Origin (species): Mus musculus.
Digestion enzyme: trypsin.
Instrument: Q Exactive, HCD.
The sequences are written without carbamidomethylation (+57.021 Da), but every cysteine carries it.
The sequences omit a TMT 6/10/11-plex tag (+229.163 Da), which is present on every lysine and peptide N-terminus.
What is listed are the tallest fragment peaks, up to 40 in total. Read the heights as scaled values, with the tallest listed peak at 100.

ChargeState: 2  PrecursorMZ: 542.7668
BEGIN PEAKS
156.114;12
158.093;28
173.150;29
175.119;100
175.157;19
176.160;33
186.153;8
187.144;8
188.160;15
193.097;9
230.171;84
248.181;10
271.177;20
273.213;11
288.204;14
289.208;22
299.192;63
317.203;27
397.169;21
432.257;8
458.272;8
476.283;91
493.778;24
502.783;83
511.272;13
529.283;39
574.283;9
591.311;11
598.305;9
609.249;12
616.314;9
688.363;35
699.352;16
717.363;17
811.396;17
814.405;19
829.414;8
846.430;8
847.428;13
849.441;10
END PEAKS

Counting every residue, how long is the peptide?
It has 7 residues.

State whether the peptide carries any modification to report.
Yes. Present: phosphorylation on S1.

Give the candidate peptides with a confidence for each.
1) S[Phospho]PDSTLR, probability 99%

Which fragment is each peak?
ion	m/z
y1	175.12
y4	476.28
cleaved tag	230.17
y6	688.36
y1-NH3	158.09
prec-H3PO4++	493.78
b1	397.17
y2-NH3	271.18
b5-H3PO4	699.35
y2	288.20
b3-H3PO4	511.27
b3	609.25
y5	591.31
y5-NH3	574.28
b4-H3PO4	598.31
y4-H2O	458.27

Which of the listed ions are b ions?
b1 and b3.

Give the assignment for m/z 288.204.
At m/z 288.204 the ion is y2, which denotes the last 2 residues (LR), charge 1+.

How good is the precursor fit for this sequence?
A theoretical m/z of 542.7655 puts the error at +2.4 ppm.

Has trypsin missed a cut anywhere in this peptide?
No.